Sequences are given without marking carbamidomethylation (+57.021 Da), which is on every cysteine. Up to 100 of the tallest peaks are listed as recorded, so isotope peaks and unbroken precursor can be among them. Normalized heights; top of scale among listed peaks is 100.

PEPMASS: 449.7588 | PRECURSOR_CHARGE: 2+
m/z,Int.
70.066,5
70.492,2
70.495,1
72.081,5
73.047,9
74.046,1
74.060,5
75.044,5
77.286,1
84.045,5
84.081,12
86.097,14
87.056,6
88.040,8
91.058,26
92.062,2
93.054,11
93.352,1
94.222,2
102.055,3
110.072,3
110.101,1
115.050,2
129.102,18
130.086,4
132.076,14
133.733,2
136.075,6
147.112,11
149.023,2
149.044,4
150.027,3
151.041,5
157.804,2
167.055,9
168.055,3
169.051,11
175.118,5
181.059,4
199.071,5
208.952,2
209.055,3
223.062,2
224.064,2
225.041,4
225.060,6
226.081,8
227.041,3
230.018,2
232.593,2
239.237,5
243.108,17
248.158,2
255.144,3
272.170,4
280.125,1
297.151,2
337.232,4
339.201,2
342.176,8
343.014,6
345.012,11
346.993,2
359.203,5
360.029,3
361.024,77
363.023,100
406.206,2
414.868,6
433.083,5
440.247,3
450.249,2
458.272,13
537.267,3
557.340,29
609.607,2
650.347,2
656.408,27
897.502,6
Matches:
* NQVVVSPR [0.99]
PTMs: none | Theoretical neutral mass: 897.5032 Da | Cleavages seen: 6 of 7 | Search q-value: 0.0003 | Protein match: Outer membrane receptor proteins, mostly Fe transport (SAMN05444388_10399, A0A1M5KK44) | Residues: 542-549 | Species: Flavobacterium johnsoniae
Interpreted peaks: y1 (175.118) | y2 (272.170) | y3 (359.203) | y4 (458.272) | y5 (557.340) | y6 (656.408) | b2 (243.108) | b3 (342.176) | y2-NH3 (255.144) | b2-NH3 (226.081) | a1 (87.056) | Imm-P (70.066) | Imm-V (72.081) | Imm-Q-NH3 (84.045)

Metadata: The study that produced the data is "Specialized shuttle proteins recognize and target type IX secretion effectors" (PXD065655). Source species: Flavobacterium johnsoniae. Conditions of this sample: strain: CJ1827 (streptomycin-resistant derivative of ATCC 17061); material: cell lysate; medium: Casitone Yeast Extract (CYE); extract: anti-GFP co-immunoprecipitation after DSSO cross-linking. Digestion enzyme: trypsin. MS instrument: Q Exactive Plus. These are deconvoluted peaks, so an ion of higher charge, the precursor included, can appear at its 1+ m/z.